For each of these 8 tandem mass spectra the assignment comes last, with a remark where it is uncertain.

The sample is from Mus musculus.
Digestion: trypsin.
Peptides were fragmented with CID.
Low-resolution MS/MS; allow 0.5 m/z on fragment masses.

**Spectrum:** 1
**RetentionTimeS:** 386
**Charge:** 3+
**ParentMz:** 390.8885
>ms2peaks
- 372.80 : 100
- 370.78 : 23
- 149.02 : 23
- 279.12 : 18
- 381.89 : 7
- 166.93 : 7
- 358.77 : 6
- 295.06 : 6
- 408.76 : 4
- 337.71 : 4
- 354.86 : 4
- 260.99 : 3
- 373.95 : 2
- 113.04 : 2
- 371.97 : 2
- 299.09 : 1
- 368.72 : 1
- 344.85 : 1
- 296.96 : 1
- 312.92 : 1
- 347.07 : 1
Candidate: unidentified

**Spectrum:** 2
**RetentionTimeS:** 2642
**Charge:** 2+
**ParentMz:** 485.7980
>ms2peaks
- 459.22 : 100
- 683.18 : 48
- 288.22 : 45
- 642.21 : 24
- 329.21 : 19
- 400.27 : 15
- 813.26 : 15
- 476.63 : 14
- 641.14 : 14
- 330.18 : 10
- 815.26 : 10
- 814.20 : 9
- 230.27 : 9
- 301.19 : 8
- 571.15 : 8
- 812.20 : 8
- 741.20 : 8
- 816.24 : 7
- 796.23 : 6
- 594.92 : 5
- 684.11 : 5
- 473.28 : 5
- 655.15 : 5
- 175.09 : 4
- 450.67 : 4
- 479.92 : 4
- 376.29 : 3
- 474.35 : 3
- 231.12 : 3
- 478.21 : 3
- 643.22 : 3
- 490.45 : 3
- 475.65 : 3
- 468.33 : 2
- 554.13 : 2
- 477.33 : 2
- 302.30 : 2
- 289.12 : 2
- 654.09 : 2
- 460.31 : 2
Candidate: [+229.1629]-AVPGELR 0.75
Assignments:
y1	175.09
y2	288.22
b1	301.19
b2	400.27
parent-H2O(2+)	476.63
b5	683.18
b5+i	684.11

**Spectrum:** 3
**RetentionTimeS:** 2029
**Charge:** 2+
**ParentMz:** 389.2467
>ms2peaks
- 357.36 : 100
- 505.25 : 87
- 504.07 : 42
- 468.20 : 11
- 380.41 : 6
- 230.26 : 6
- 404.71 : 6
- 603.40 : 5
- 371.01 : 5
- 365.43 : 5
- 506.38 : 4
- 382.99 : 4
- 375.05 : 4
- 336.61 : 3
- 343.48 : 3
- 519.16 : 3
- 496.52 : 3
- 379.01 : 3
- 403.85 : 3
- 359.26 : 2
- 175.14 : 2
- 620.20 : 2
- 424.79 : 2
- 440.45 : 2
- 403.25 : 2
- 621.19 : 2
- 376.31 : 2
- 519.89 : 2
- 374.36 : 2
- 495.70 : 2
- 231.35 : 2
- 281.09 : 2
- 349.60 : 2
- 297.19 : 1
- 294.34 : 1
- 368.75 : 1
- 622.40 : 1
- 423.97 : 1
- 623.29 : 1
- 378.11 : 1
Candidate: unassigned

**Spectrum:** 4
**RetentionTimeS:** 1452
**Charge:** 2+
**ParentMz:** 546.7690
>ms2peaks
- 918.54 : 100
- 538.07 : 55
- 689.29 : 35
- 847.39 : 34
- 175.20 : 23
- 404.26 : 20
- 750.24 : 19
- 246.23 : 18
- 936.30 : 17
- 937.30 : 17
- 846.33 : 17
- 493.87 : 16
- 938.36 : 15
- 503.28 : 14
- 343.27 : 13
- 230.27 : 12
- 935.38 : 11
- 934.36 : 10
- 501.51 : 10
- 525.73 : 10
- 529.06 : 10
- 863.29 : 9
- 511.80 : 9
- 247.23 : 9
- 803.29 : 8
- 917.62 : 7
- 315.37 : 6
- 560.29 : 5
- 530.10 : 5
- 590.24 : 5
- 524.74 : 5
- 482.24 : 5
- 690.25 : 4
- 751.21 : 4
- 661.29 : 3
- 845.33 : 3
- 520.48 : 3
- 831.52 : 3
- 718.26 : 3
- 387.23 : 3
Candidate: [+229.1629]-LC[+57.0215]GENDR 0.90
Assignments:
y1	175.20
a1	315.37
b1	343.27
y3-NH3	387.23
y3	404.26
b2	503.28
parent-H2O(2+)	538.07
b3	560.29
y5	590.24
a4	661.29
b4	689.29
b4+i	690.25
y6	750.24
y6+i	751.21
b5	803.29
b6	918.54

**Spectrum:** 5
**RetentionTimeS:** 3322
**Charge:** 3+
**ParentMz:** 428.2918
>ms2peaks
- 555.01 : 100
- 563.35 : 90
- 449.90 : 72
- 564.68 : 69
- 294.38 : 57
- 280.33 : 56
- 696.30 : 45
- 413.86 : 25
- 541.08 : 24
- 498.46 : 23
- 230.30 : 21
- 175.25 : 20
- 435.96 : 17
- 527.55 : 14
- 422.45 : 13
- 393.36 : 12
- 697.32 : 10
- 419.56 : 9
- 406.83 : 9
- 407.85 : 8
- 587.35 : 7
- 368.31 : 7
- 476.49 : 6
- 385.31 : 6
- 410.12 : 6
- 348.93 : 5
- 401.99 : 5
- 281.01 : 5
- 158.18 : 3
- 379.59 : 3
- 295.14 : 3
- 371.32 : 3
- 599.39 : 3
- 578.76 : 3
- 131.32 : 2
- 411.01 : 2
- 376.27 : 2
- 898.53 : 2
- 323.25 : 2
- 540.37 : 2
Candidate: [+229.1629]-K[+229.1629]PTLPLR 0.80
Assignments:
y1-NH3	158.18
y1	175.25
b1(2+)	294.38
y6(2+)	348.93
y3-NH3	368.31
y3	385.31
b3(2+)	393.36
parent-H2O(3+)	422.45
b4(2+)	449.90
y4 or b5(2+)	498.46
b6(2+)	555.01
b1	587.35
y5	599.39
y6	696.30
y6+i	697.32
b4	898.53

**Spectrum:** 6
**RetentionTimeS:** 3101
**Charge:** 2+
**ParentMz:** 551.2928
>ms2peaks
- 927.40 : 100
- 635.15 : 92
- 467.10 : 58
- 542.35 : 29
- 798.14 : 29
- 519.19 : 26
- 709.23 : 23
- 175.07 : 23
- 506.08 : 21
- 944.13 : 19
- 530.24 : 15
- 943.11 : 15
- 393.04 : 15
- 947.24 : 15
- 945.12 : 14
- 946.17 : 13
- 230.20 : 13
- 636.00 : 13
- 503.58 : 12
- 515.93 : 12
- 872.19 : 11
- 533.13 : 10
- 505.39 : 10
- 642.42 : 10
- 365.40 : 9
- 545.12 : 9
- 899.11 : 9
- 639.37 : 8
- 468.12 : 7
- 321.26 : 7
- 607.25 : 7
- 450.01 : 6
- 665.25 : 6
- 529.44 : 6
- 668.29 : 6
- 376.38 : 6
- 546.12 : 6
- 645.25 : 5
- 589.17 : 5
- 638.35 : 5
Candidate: unidentified

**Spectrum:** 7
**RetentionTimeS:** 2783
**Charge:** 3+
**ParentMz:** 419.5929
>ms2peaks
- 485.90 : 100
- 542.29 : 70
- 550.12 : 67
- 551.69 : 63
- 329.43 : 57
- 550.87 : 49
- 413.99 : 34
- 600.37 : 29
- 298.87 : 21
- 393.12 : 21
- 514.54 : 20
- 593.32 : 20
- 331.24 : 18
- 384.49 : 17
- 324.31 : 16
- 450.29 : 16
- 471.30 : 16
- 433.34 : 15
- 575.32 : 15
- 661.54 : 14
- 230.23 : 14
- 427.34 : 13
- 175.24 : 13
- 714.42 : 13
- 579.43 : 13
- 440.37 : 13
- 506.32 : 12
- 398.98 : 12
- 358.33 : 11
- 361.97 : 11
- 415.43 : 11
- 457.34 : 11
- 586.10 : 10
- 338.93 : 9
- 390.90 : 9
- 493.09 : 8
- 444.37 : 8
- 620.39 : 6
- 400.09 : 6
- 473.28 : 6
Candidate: [+229.1629]-QIENVLRR 0.95
Protein: Eukaryotic translation initiation factor 2 subunit 2 (Eif2s2, Q99L45)
Assignments:
y1	175.24
y5(2+)	329.43
y2	331.24
b1	358.33
parent-H2O(3+)	413.99
y3-NH3	427.34
y3	444.37
y7(2+)	450.29
b2	471.30
b7(2+)	542.29
b3	600.37
b4	714.42

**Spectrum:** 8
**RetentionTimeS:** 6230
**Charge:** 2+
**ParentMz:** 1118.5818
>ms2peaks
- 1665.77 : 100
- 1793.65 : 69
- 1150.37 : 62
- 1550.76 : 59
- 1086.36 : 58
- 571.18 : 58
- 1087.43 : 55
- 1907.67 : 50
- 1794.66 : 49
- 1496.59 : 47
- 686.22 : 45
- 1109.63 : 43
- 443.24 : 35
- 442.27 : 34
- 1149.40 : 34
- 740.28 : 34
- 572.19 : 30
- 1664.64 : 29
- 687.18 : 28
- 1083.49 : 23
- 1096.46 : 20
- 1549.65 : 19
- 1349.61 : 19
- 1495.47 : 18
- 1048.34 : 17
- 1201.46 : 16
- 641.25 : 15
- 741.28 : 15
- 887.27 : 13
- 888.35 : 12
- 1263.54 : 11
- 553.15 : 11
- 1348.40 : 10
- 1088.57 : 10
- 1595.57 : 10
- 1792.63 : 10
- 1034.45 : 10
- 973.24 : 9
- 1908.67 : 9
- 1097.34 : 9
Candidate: unidentified